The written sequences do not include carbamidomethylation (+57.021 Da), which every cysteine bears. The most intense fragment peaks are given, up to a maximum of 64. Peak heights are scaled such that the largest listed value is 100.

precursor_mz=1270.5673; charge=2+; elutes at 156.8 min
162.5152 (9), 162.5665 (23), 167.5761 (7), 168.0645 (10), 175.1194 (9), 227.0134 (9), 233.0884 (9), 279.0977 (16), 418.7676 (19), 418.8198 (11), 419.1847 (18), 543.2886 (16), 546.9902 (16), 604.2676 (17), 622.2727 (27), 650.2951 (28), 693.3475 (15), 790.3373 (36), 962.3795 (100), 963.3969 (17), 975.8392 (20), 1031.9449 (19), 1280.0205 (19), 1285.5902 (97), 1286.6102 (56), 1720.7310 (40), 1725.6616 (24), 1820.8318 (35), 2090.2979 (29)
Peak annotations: 175.12 = y1 | 419.18 = y3 | 790.34 = y6 | 962.38 = y8 | 1285.59 = y11 | 1720.73 = y15 | 279.10 = b2 | 622.27 = b5 | 604.27 = b5-18
Likeliest peptide: DYITEVVGCSMPLIGDQQDEDR [strong]
Mods: only the fixed ones; Molecular formula: C105H166N28O41S2; Calculated mass: 2539.1207 Da; Precursor error: -0.2 ppm; Intensity explained: 48%; Cleavages seen: 8 of 21; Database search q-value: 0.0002; Neutral mass: 2539.120 Da; Stretches of unproven order: D1-Y2, I3-E5, G8-M11, P12-I14, G15-D16, Q17-D19, E20-D21

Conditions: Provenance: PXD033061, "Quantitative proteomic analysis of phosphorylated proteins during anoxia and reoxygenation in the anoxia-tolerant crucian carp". Sample organism: Carassius carassius. The sample: material: brain; extract: phosphopeptides (TiO2 enrichment). The protease here was trypsin. MS instrument: Q Exactive.